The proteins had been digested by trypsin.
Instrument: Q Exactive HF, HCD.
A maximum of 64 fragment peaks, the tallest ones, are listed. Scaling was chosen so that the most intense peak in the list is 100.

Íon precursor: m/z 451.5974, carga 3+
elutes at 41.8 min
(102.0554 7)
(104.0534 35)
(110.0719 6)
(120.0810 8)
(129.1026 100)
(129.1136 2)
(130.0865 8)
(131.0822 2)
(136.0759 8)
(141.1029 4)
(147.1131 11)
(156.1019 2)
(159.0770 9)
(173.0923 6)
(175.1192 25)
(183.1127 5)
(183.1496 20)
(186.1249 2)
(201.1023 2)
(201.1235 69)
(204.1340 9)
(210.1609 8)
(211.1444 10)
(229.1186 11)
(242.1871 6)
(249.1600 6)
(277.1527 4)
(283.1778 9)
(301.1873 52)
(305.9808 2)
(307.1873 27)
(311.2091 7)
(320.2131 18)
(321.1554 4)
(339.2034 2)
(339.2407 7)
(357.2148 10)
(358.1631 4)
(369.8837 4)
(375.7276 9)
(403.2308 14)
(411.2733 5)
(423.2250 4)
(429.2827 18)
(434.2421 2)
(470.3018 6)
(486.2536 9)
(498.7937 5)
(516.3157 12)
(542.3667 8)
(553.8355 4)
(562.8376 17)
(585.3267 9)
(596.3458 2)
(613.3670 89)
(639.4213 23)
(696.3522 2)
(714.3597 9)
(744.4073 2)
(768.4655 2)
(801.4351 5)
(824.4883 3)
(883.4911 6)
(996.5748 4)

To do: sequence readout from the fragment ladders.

Charge 3+ and m/z 451.5974 put the neutral mass of the precursor at 1351.770 Da.

y series | from C-terminus | start H2O + H+ (19.018):
y1 147.1131: +128.0953 = K
y2 204.1340: +57.0209 = G
y3 301.1873: +97.0533 = P
y4 429.2827: +128.0954 = K
y5 542.3667: +113.0840 = L/I
y6 639.4213: +97.0546 = P
y7 768.4655: +129.0442 = E
y8 883.4911: +115.0256 = D
y9 996.5748: +113.0837 = L/I
Spacing between the final y ion and MH+: 356.20 = an unresolved gap

The b series is read from the N-terminus and starts from a proton (1.007):
b2 229.1186: +228.1113 = a gap, perhaps D + L/I, or E + V, or M + P
b3 357.2148: +128.0962 = K
b4 470.3018: +113.0870 = L/I
b5 585.3267: +115.0249 = D
b6 714.3597: +129.0330 = E

From these steps alone: [gap 228.1113]KLDEPLKPGK. L = Leu or Ile.

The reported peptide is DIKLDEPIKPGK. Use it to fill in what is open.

- DI: calculated 228.111, observed 228.1113
Calculated mass 1351.771 Da; observed 1351.770 Da.

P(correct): 0.99
Peak identities:
y1 147.11
y2 204.13
y3 301.19
y4 429.28
y5 542.37
y6 639.42
y6(2+) 320.21
y7 768.47
y8 883.49
y9 996.57
y9(2+) 498.79
y10(2+) 562.84
b2 229.12
b3 357.21
b4 470.30
b5 585.33
b6 714.36
y1-18 129.10
y1-17 130.09
y2-18 186.12
y3-18 283.18
y4-18 411.27
y7-18(2+) 375.73
y10-18(2+) 553.84
b3-18 339.20
b6-18 696.35
a2 201.12
int PIK 339.24
int LDE 358.16
int KLDE 486.25
immonium E 102.06